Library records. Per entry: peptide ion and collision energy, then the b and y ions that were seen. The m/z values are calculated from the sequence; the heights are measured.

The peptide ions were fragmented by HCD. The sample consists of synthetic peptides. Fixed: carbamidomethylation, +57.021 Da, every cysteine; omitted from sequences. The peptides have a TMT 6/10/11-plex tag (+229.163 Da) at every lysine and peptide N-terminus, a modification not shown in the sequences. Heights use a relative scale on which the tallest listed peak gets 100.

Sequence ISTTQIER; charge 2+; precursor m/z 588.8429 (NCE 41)
1) [175.119,100] <y1+>
2) [304.162,9] <y2+>
3) [343.254,29] <b1+>
4) [417.246,6] <y3+>
5) [430.286,17] <b2+>
6) [531.334,24] <b3+>
7) [545.304,5] <y4+>
8) [632.382,34] <b4+>
9) [646.352,7] <y5+>
10) [747.400,7] <y6+>
11) [760.440,57] <b5+>
12) [834.432,35] <y7+>
13) [873.524,9] <b6+>

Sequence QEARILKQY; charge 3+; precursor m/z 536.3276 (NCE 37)
1) [182.081,14] <y1+>
2) [310.140,9] <y2+>
3) [357.708,28] <b4++>
4) [358.229,26] <b1+>
5) [487.271,86] <b2+>
6) [558.308,21] <b3+>
7) [560.856,100] <y7++>
8) [625.377,10] <y8++>
9) [667.398,43] <y3+>
10) [780.482,35] <y4+>
11) [893.566,20] <y5+>
12) [940.578,15] <b6+>

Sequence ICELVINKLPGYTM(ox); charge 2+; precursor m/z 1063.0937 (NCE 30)
1) [267.101,7] <y2+>
2) [343.254,20] <b1+>
3) [503.285,7] <b2+>
4) [584.238,57] <y5+>
5) [632.328,17] <b3+>
6) [697.323,7] <y6+>
7) [714.936,33] <b8++>
8) [745.412,20] <b4+>
9) [771.478,100] <b9++>
10) [820.005,3] <b10++>
11) [844.480,30] <b5+>
12) [848.515,13] <b11++>
13) [930.047,33] <b12++>
14) [957.564,20] <b6+>
15) [980.571,27] <b13++>
16) [1071.607,7] <b7+>
17) [1168.623,10] <y8+>
18) [1281.707,10] <y9+>
19) [1380.776,3] <y10+>
20) [1428.865,17] <b8+>
21) [1541.949,27] <b9+>

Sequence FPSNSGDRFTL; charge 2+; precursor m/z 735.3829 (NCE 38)
1) [132.102,2] <y1+>
2) [233.150,10] <y2+>
3) [377.239,100] <b1+>
4) [474.291,2] <b2+>
5) [536.319,39] <y4+>
6) [545.778,23] <b8++>
7) [547.267,4] <y10++>
8) [561.323,6] <b3+>
9) [619.312,2] <b9++>
10) [651.346,1] <y5+>
11) [669.836,6] <b10++>
12) [675.366,11] <b4+>
13) [708.367,4] <y6+>
14) [762.398,6] <b5+>
15) [795.400,5] <y7+>
16) [819.420,4] <b6+>
17) [909.442,4] <y8+>
18) [934.447,18] <b7+>
19) [996.474,6] <y9+>
20) [1093.527,79] <y10+>

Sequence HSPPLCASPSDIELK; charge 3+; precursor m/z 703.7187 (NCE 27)
1) [276.161,3] <b3++>
2) [324.687,5] <b4++>
3) [366.247,1] <y4++>
4) [367.229,20] <b1+>
5) [376.276,46] <y1+>
6) [381.229,19] <b5++>
7) [454.261,28] <b2+>
8) [461.244,49] <b6++>
9) [489.360,49] <y2+>
10) [496.763,54] <b7++>
11) [515.803,100] <y7++>
12) [540.279,51] <b8++>
13) [551.314,2] <b3+>
14) [559.319,20] <y8++>
15) [588.805,4] <b9++>
16) [618.402,70] <y3+>
17) [632.321,6] <b10++>
18) [674.853,2] <y10++>
19) [689.835,50] <b11++>
20) [731.486,22] <y4+>
21) [746.377,10] <b12++>
22) [761.451,23] <b5+>
23) [810.898,14] <b13++>
24) [828.447,6] <y13++>
25) [846.513,15] <y5+>
26) [867.440,3] <b14++>
27) [921.481,9] <b6+>
28) [933.545,15] <y6+>
29) [992.518,13] <b7+>
30) [1030.598,63] <y7+>
31) [1079.551,30] <b8+>
32) [1117.630,10] <y8+>
33) [1188.667,5] <y9+>
34) [1348.698,2] <y10+>
35) [1378.662,1] <b11+>

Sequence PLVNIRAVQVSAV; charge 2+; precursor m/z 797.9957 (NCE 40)
1) [118.086,11] <y1+>
2) [189.123,15] <y2+>
3) [276.155,8] <y3+>
4) [440.307,83] <b2+>
5) [461.805,38] <b6++>
6) [497.324,20] <b7++>
7) [539.375,62] <b3+>
8) [546.858,17] <b8++>
9) [610.887,100] <b9++>
10) [653.418,79] <b4+>
11) [660.422,25] <b10++>
12) [703.938,51] <b11++>
13) [739.456,15] <b12++>
14) [766.502,32] <b5+>
15) [829.489,11] <y8+>
16) [942.573,10] <y9+>
17) [993.641,4] <b7+>
18) [1056.616,28] <y10+>
19) [1092.709,8] <b8+>
20) [1155.684,30] <y11+>
21) [1220.768,17] <b9+>
22) [1268.769,24] <y12+>

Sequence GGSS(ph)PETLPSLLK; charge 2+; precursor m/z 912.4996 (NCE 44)
1) [287.192,28] <b1+>
2) [344.213,48] <b2+>
3) [376.276,100] <y1+>
4) [431.245,35] <b3+>
5) [489.360,43] <y2+>
6) [602.444,15] <y3+>
7) [689.476,9] <y4+>
8) [786.529,66] <y5+>
9) [899.613,5] <y6+>
10) [1000.660,4] <y7+>

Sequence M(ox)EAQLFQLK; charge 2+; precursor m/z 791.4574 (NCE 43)
1) [376.276,100] <y1+>
2) [377.206,8] <b1+>
3) [489.360,52] <y2+>
4) [506.248,8] <b2+>
5) [577.285,7] <b3+>
6) [617.418,28] <y3+>
7) [705.344,8] <b4+>
8) [764.487,29] <y4+>
9) [877.571,13] <y5+>
10) [965.496,1] <b6+>
11) [1005.629,4] <y6+>
12) [1076.667,6] <y7+>
13) [1205.709,3] <y8+>

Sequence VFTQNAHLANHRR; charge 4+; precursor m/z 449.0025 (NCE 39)
1) [175.119,89] <y1+>
2) [234.643,2] <y3++>
3) [301.839,16] <y7+++>
4) [325.518,2] <y8+++>
5) [327.183,18] <y5++>
6) [329.239,100] <b1+>
7) [331.220,3] <y2+>
8) [383.725,51] <y6++>
9) [452.255,44] <y7++>
10) [468.279,4] <y3+>
11) [476.307,85] <b2+>
12) [487.773,31] <y8++>
13) [544.795,35] <y9++>
14) [577.355,38] <b3+>
15) [582.322,4] <y4+>
16) [608.824,5] <y10++>
17) [653.359,7] <y5+>
18) [659.348,5] <y11++>
19) [705.413,17] <b4+>
20) [766.443,4] <y6+>
21) [819.456,9] <b5+>
22) [890.493,4] <b6+>

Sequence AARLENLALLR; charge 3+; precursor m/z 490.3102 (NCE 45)
1) [175.119,100] <y1+>
2) [264.676,15] <b3++>
3) [288.203,14] <y2+>
4) [301.207,23] <b1+>
5) [372.244,28] <b2+>
6) [385.740,22] <b5++>
7) [401.287,23] <y3+>
8) [442.761,57] <b6++>
9) [472.324,39] <y4+>
10) [499.303,53] <b7++>
11) [534.822,53] <b8++>
12) [549.343,2] <y9++>
13) [584.862,3] <y10++>
14) [585.408,17] <y5+>
15) [591.364,4] <b9++>
16) [647.906,4] <b10++>
17) [699.451,24] <y6+>
18) [828.494,15] <y7+>
19) [884.515,10] <b6+>
20) [941.578,12] <y8+>
21) [997.599,8] <b7+>
22) [1068.636,5] <b8+>

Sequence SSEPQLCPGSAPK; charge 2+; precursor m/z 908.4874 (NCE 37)
1) [317.202,14] <b1+>
2) [376.276,11] <y1+>
3) [404.234,16] <b2+>
4) [473.328,100] <y2+>
5) [533.277,63] <b3+>
6) [544.366,15] <y3+>
7) [630.330,7] <b4+>
8) [631.398,7] <y4+>
9) [642.353,2] <y10++>
10) [688.419,6] <y5+>
11) [758.388,33] <b5+>
12) [785.472,64] <y6+>
13) [871.472,23] <b6+>
14) [945.503,19] <y7+>
15) [1031.503,24] <b7+>
16) [1058.587,6] <y8+>
17) [1128.556,1] <b8+>
18) [1185.577,3] <b9+>
19) [1272.609,7] <b10+>
20) [1283.698,15] <y10+>
21) [1343.646,6] <b11+>
22) [1499.773,1] <y12+>

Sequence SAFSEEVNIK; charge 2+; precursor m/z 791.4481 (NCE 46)
1) [317.202,100] <b1+>
2) [376.276,48] <y1+>
3) [388.239,80] <b2+>
4) [489.360,14] <y2+>
5) [535.308,52] <b3+>
6) [603.403,12] <y3+>
7) [622.340,39] <b4+>
8) [702.471,5] <y4+>
9) [751.382,53] <b5+>
10) [831.514,2] <y5+>
11) [880.425,44] <b6+>
12) [979.493,6] <b7+>
13) [1093.536,4] <b8+>

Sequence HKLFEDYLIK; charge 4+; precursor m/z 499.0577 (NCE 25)
1) [245.184,9] <y2++>
2) [301.726,2] <y3++>
3) [362.747,1] <b2++>
4) [371.899,2] <b5+++>
5) [376.276,57] <y1+>
6) [410.241,23] <b6+++>
7) [419.289,3] <b3++>
8) [464.596,6] <b7+++>
9) [489.360,69] <y2+>
10) [492.823,3] <b4++>
11) [502.290,1] <b8+++>
12) [557.345,5] <b5++>
13) [602.444,11] <y3+>
14) [614.858,70] <b6++>
15) [696.390,100] <b7++>
16) [752.932,48] <b8++>

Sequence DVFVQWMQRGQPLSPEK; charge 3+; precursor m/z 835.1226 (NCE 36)
1) [301.689,4] <y3++>
2) [345.197,100] <b1+>
3) [376.276,79] <y1+>
4) [444.266,50] <b2+>
5) [450.274,4] <y6++>
6) [505.318,8] <y2+>
7) [591.334,71] <b3+>
8) [602.371,100] <y3+>
9) [620.864,8] <y9++>
10) [684.893,8] <y10++>
11) [689.403,58] <y4+>
12) [690.402,62] <b4+>
13) [710.374,17] <b9++>
14) [738.885,8] <b10++>
15) [750.414,8] <y11++>
16) [802.487,4] <y5+>
17) [802.914,25] <b11++>
18) [818.461,62] <b5+>
19) [843.453,12] <y12++>
20) [851.440,8] <b12++>
21) [899.540,58] <y6+>
22) [907.483,17] <y13++>
23) [907.982,25] <b13++>
24) [951.498,8] <b14++>
25) [957.017,12] <y14++>
26) [1004.540,17] <b6+>
27) [1030.551,17] <y15++>
28) [1064.546,4] <b16++>
29) [1080.085,12] <y16++>
30) [1084.620,8] <y8+>
31) [1135.581,8] <b7+>